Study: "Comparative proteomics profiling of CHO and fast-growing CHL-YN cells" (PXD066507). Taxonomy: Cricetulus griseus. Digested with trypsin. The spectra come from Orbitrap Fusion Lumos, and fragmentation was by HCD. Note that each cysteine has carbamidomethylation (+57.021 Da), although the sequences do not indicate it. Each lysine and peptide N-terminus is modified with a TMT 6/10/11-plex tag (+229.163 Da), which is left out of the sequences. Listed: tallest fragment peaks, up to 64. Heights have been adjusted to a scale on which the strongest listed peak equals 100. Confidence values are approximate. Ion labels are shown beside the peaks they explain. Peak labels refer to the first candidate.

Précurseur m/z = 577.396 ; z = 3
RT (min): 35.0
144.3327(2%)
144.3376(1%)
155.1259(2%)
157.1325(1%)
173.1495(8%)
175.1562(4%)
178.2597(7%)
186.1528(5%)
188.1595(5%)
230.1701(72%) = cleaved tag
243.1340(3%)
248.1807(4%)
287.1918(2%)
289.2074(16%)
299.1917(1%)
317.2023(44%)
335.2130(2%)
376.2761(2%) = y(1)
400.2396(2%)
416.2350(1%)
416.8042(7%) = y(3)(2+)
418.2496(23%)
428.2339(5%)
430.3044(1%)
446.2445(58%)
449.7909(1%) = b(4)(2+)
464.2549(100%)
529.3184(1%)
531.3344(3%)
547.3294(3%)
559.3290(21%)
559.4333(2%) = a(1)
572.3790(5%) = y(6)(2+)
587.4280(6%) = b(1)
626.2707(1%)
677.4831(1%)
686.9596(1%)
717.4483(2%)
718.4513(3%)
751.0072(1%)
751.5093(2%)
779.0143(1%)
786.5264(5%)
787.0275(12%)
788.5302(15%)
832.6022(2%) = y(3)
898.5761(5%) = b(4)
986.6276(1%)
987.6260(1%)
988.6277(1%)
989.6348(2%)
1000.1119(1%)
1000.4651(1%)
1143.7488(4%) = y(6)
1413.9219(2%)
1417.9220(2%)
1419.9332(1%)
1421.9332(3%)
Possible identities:
#1 KPVDVKK | likely
Precursor neutral mass: 1729.166 Da